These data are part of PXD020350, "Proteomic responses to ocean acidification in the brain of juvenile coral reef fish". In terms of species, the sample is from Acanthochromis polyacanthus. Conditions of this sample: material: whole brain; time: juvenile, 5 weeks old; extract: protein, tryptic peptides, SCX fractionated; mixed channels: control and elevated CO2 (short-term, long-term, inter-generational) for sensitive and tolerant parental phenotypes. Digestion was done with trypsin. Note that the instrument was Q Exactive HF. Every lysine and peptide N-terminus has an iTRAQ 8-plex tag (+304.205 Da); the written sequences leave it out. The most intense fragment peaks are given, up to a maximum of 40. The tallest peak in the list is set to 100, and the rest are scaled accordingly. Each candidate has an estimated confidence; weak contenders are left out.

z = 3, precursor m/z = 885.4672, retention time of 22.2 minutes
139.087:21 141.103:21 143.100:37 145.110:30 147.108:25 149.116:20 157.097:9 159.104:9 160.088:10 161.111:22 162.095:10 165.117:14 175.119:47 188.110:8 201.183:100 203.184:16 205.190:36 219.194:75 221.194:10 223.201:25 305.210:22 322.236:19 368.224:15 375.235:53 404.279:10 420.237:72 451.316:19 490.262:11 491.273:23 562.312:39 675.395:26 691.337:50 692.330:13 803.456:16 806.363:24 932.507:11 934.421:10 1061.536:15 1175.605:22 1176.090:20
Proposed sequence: DAALQEELNKQN[Deamidated]SNDSLR, probability 0.85; else DAALQEELNKQNSN[Deamidated]DSLR, probability 0.10
The fragments leave the site open.
Calculated mass: 2653.3769 Da; Backbone bonds with an ion: 13 of 17; Measured neutral mass: 2653.380 Da; Order not fixed by the main ion series: L8-K10, S13-N14, S16-L17
Annotation (top candidate): 175.119 [y1+] | 375.235 [y3+] | 490.262 [y4+] | 691.337 [y6+] | 806.363 [y7+] | 934.421 [y8+] | 420.237 [b1+] | 491.273 [b2+] | 562.312 [b3+] | 675.395 [b4+] | 803.456 [b5+] | 932.507 [b6+] | 1061.536 [b7+] | 305.210 [whole tag]